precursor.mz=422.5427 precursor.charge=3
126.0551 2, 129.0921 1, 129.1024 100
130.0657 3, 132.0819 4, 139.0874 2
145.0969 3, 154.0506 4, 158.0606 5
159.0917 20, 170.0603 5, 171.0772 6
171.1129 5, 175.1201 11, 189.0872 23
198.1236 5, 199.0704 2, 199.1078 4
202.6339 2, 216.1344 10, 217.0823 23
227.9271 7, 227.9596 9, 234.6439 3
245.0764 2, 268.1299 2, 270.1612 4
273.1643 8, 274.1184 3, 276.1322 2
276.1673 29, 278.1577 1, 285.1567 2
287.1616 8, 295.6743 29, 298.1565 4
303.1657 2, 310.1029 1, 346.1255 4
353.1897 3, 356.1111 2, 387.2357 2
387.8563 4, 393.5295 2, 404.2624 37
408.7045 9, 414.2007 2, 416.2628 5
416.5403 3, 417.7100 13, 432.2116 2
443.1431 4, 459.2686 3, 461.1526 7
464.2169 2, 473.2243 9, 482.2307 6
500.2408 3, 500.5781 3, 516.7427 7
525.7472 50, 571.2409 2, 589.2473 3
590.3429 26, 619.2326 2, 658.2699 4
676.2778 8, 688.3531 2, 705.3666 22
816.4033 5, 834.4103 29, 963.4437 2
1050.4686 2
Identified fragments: imm. W (159.09), y1 (175.12), int SE-CO (189.09), b2-H2O (198.12), int SE-H2O (199.07), b2-NH3 (199.11), y3 2+ (202.63), b2 (216.13), int SE (217.08), int ED (245.08), y2 (276.17), b3-H2O (285.16), y4-NH3 2+ (287.16), y4 2+ (295.67), b3 (303.17), int SEE (346.13), y5 2+ (353.19), y3-NH3 (387.24), y9 3+ (393.53), y3 (404.26), y6-H2O 2+ (408.70), b4-H2O (414.20), parent-H2O 3+ (416.54), y6 2+ (417.71), b4 (432.21), int SEED (461.15), y7-H2O 2+ (473.22), y7 2+ (482.23), y8-H2O 2+ (516.74), y8 2+ (525.75), y4 (590.34), b6-H2O (658.27), b6 (676.28), y5 (705.37), y6-H2O (816.40), y6 (834.41), y7 (963.44)
Plausible peptides:
1. SKSEEDWKTR, high, 99%
Mods: none
Precursor mass error: +1.2 ppm
Matched intensity: 66%
Bond coverage: 9 of 9
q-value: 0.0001
Observed mass: 1264.606 Da
Residues the ladder does not order: none

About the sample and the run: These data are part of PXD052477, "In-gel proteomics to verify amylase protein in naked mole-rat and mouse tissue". The study's record names Mus musculus and Heterocephalus glaber. Conditions of this sample: extract: in-gel tryptic digest. Digestion of the proteins employed trypsin. Data were collected with HCD fragmentation on Orbitrap Exploris 480.